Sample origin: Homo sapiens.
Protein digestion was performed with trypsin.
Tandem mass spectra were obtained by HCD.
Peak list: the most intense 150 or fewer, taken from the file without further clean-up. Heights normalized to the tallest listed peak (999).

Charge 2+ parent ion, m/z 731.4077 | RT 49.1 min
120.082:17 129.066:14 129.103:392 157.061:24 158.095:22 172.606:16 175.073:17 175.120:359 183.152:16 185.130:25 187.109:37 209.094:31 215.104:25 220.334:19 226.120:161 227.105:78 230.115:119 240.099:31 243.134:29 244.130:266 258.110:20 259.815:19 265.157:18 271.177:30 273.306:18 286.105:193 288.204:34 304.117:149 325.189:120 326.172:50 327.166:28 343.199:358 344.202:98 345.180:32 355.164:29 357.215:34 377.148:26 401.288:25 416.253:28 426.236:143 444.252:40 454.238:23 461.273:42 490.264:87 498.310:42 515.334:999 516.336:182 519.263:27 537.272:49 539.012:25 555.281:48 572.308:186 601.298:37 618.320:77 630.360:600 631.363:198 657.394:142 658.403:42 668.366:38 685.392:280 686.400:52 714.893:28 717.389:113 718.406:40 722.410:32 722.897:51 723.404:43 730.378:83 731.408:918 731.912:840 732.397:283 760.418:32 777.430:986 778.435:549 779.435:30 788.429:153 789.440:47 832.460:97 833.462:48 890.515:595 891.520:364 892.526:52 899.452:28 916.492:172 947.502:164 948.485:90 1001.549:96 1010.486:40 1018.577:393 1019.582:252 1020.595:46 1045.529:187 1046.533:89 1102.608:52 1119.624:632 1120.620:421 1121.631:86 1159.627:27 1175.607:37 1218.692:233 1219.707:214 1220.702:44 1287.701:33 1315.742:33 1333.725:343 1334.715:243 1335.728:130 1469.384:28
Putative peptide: KDVTQIFN(deam)NILR, 0.99
Modifications: deamidation on N8 | Calculated monoisotopic mass: 1460.7987 Da | Mass error: +1.4 ppm | Matched intensity: 75% | Cleavages seen: 11 of 11 | Source protein: Calcium-binding protein 39-like (CAB39L, Q9H9S4) | Residues: 95-106 | Taxon: Homo sapiens | Measured neutral mass: 1460.801 Da | Order taken from the database: none
Peak annotations: 120.082 Imm-F | 158.095 y1-17 | 175.120 y1 | 187.109 internal-DV-28 | 215.104 internal-DV | 226.120 b2-18 | 227.105 b2-17 | 230.115 internal-TQ | 244.130 b2 | 271.177 y2-17 | 288.204 y2 | 325.189 b3-18 | 326.172 b3-17 | 343.199 b3 | 344.202 b3+i | 377.148 internal-FN(deam)N | 401.288 y3 | 416.253 a4 | 426.236 b4-18 | 444.252 b4 | 498.310 y4-17 | 515.334 y4 | 516.336 y4+i | 555.281 b5-17 | 572.308 b5 | 630.360 y5 | 631.363 y5+i | 657.394 a6 | 658.403 a6+i | 668.366 b6-17 | 685.392 b6 | 686.400 b6+i | 722.410 p-18(2+) | 722.897 p-17(2+) | 723.404 p-17(2+)+i | 731.408 p(2+) | 731.912 p(2+)+i | 777.430 y6 | 778.435 y6+i | 779.435 y6+2i | 832.460 b7 | 833.462 b7+i | 890.515 y7 | 891.520 y7+i | 892.526 y7+2i | 1001.549 y8-17 | 1018.577 y8 | 1019.582 y8+i | 1119.624 y9 | 1120.620 y9+i | 1121.631 y9+2i | 1218.692 y10 | 1287.701 b11 | 1333.725 y11